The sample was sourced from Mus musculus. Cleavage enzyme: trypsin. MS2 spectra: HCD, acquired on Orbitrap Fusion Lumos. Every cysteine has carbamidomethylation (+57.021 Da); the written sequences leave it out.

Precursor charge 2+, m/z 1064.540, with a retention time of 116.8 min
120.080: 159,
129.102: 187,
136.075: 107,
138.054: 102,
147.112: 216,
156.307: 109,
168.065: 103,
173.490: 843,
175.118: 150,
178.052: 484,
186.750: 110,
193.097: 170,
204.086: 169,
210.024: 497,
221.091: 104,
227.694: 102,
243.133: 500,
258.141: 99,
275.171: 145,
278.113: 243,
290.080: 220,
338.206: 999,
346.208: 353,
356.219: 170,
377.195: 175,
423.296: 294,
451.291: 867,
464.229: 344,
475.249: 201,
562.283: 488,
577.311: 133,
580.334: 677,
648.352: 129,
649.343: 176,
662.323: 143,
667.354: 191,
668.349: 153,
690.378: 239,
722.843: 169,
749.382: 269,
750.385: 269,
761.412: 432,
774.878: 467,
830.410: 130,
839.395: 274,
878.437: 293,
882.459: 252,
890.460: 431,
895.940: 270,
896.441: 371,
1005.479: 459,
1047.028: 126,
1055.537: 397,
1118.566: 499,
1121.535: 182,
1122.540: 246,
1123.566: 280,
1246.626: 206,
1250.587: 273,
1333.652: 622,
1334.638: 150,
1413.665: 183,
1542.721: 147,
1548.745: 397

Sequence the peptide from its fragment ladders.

For precursor m/z 1064.540 and charge 2+: neutral mass 2127.065 Da.

The y-ion series, read from the C-terminus, with a start of 19.018 (water plus a proton):
y1 147.112: +128.094 = K
y2 275.171: +128.059 = Q
y3 346.208: +71.037 = A
y4 475.249: +129.041 = E
y5 562.283: +87.034 = S
y6 690.378: +128.095 = K
y7 761.412: +71.034 = A
y8 890.460: +129.048 = E
y9 1005.479: +115.019 = D
y10 1118.566: +113.087 = L/I
y11 1246.626: +128.060 = Q
y12 1333.652: +87.026 = S
y14 1548.745: +215.093 = a gap consistent with N + T, or Q + S
Gap from the last y ion to MH+: 579.33 = a gap (residues unknown)

b ions in order from the N-terminus, measured from a proton (1.007):
b? 338.206: +337.199 = a gap (residues unknown)
b? 451.291: +113.085 = L/I
b? 580.334: +129.043 = E
b? 882.459: +302.125 = a gap (residues unknown)

Sequence with mass gaps: <gap 337.199>LE<gap 215.093>SQLDEAKSEAQK. L stands for leucine or isoleucine, which have the same mass.

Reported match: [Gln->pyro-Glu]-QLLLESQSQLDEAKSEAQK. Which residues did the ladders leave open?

Gap 337.199 -> [Gln->pyro-Glu]-QLL (337.200)
Gap 215.093 -> SQ (215.091)
Calculated mass 2127.070 Da; observed 2127.065 Da.

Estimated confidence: 99%
Interpreted peaks: 338.206 is b3, 451.291 is b4, 580.334 is b5, 1333.652 is y12, 243.133 is internal LE, 1118.566 is y10, 562.283 is y5, 774.878 is y14^2, 1005.479 is y9, 761.412 is y7, 890.460 is y8, 1055.537 is parent-H2O^2, 1548.745 is y14, 896.441 is y16^2+i, 346.208 is y3, 423.296 is a4, 839.395 is y15^2, 895.940 is y16^2, 882.459 is b8, 690.378 is y6, 147.112 is y1, 1246.626 is y11, 475.249 is y4, 129.102 is y1-H2O, 356.219 is internal LLE, 722.843 is y13-NH3^2, 275.171 is y2, 258.141 is y2-NH3